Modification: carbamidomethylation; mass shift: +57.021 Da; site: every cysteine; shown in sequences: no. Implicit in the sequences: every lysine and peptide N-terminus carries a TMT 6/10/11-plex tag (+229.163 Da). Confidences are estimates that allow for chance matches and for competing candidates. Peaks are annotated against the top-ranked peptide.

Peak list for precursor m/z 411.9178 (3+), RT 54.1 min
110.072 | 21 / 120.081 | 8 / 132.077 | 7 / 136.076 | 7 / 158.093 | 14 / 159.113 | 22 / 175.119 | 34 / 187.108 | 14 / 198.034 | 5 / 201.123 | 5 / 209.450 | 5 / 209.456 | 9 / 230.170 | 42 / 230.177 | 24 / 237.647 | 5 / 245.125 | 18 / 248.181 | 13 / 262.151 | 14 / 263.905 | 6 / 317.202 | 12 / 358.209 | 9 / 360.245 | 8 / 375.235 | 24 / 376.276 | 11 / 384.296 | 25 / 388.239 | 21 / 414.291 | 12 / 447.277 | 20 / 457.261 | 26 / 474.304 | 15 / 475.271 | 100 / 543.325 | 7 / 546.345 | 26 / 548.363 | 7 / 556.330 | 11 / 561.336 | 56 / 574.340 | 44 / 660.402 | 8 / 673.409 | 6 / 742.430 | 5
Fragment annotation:
175.119 → y_1
262.151 → y_2
375.235 → y_3
474.304 → y_4
561.336 → y_5
660.402 → y_6
317.202 → b_1
388.239 → b_2
475.271 → b_3
574.340 → b_4
673.409 → b_5
158.093 → y_1-NH3
245.125 → y_2-NH3
358.209 → y_3-NH3
543.325 → y_5-H2O
457.261 → b_3-H2O
556.330 → b_4-H2O
742.430 → b_6-H2O
360.245 → a_2
447.277 → a_3
546.345 → a_4
159.113 → SV-CO internal
187.108 → SV internal
201.123 → IS internal
230.170 → cleaved tag
Putative IDs: {"SASVVSVISR": "very high"}
PTMs: only the fixed ones
Chemical formula: C50[13C]4H97N14[15N]O17
Bonds covered: 9 of 9
From protein: Dolichyl-diphosphooligosaccharide--protein glycosyltransferase subunit DAD1 (DAD1, P61803)
Taxon: Homo sapiens
Stretches of unproven order: none

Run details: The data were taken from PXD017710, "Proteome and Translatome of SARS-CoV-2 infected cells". Organism: Homo sapiens. Recorded for this sample: run type: fraction series; material: cells; fraction: 6. Enzyme: trypsin. The instrument was Q Exactive HF, and the fragmentation method was HCD.